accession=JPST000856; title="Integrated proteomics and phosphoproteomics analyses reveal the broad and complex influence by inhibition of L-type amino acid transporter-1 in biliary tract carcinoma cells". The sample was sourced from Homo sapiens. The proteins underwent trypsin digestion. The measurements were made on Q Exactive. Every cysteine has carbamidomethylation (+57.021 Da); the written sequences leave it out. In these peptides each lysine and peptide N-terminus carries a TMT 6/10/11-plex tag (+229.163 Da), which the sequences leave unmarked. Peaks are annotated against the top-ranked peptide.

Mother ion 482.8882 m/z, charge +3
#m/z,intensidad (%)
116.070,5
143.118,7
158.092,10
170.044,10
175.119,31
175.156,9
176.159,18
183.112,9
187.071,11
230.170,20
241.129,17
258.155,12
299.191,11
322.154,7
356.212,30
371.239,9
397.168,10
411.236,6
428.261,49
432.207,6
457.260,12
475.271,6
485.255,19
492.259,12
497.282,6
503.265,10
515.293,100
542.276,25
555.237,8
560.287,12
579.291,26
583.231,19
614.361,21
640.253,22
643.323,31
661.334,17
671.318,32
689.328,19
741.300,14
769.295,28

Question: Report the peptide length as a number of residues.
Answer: The peptide is 11 residues long.

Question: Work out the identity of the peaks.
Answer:
175.119 → y1 +R
322.154 → y2 +M(+15.99)
492.259 → y4 +GL
579.291 → y5 +S
397.168 → b1 +S(+79.97)
583.231 → b3 +GE
640.253 → b4 +G
769.295 → b5 +E
158.092 → y1-NH3
258.155 → y2-CH4SO
371.239 → y3-CH4SO
428.261 → y4-CH4SO
515.293 → y5-CH4SO
614.361 → y6-CH4SO
661.334 → y6-NH3
356.212 → b2-H3PO4
485.255 → b3-H3PO4
542.276 → b4-H3PO4
671.318 → b5-H3PO4
555.237 → a3
741.300 → a5
187.071 → int. GE
230.170 → tag ion

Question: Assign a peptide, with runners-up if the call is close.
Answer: S(+79.97)GEGEVSGLM(+15.99)R (0.99)

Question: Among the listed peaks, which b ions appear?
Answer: b1, b3, b4 and b5.

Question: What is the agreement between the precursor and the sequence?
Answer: That is an error of +0.2 ppm, since the calculated m/z is 482.8881.

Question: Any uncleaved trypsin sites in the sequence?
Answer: Count: 0.

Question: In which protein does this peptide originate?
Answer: Transcription intermediary factor 1-beta (TRIM28, Q13263), residues 473 to 483.